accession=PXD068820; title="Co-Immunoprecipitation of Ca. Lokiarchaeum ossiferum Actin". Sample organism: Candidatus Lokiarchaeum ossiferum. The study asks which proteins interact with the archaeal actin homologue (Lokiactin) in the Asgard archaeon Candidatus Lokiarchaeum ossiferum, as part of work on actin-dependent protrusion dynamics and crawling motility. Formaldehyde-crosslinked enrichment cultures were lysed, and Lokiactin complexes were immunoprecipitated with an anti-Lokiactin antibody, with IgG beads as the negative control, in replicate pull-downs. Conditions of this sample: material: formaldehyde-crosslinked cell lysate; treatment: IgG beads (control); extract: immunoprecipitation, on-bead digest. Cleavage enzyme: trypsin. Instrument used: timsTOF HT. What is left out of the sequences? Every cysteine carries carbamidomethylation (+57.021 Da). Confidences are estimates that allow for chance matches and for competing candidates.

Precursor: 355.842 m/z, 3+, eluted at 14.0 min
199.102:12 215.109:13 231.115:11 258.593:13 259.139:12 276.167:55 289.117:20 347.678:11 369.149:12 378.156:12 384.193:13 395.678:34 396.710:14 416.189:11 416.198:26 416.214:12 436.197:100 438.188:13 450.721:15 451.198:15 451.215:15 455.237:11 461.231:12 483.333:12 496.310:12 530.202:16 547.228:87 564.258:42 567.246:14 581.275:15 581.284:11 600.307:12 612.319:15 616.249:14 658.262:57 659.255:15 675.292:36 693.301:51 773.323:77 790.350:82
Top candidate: FKPEQCTR 99%
Backbone bonds with an ion: 5 of 7
Taxon: Candidatus Lokiarchaeum
Precursor neutral mass: 1064.504 Da
Peak assignments: b2-NH3 259.139, b2 276.167, b6++ 395.678, y3 436.197, y7-H2O++ 450.721, y7-NH3++ 451.215, y4-NH3 547.228, y4 564.258, b5-H2O 612.319, y5-H2O 675.292, y5 693.301, b6-NH3 773.323, b6 790.350